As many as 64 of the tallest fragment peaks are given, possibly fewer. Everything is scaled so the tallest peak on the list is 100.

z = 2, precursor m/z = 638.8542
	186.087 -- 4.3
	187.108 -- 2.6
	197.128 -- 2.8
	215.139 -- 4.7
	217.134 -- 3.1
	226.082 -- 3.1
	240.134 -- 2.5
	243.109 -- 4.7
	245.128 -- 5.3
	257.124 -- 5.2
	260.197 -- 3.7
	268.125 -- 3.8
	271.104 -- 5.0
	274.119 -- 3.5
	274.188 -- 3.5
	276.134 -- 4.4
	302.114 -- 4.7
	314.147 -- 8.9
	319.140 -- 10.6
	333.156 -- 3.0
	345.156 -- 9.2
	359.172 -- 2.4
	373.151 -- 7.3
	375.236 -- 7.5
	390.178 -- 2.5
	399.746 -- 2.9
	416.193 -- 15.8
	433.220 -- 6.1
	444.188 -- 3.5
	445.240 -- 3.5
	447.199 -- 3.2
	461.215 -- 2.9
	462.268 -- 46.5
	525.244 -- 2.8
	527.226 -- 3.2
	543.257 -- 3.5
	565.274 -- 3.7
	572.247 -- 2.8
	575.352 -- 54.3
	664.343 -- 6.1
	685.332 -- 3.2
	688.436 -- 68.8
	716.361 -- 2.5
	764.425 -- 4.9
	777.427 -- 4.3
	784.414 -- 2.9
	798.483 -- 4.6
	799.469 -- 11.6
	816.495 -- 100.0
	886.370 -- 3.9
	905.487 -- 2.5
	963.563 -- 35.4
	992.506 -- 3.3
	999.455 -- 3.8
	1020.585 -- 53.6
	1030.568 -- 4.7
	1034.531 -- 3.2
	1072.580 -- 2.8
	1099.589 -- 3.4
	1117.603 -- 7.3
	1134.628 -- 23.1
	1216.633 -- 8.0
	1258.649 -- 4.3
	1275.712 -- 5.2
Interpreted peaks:
274.19  y2 +VR
375.24  y3 +T
462.27  y4 +S
575.35  y5 +I
688.44  y6 +L
816.50  y7 +Q
963.56  y8 +F
1020.59  y9 +G
1134.63  y10 +N
257.12  b3 +AAN
314.15  b4 +G
461.22  b5 +F
445.24  y4-NH3
798.48  y7-H2O
799.47  y7-NH3
399.75  y7-H2O^2
1117.60  y10-NH3
444.19  b5-NH3
572.25  b6-NH3
685.33  b7-NH3
433.22  a5
186.09  internal AN
243.11  internal ANG
276.13  internal FQ
319.14  internal NGF
333.16  internal GFQ
390.18  internal ANGF
447.20  internal NGFQ
Leading candidate: AANGFQLISTVR
Probability correct: 99%
Formula: C56H93N17O17; Precursor mass error: +0.2 ppm; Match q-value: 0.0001; Protein's organism: Saccharomyces cerevisiae

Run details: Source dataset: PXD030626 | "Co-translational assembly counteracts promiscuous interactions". Taxonomy: Saccharomyces cerevisiae. The digest was prepared with trypsin. Acquisition was done on Orbitrap Fusion Lumos. Peaks come from MaxQuant's processed lists, in which most multiply charged fragments are given as 1+.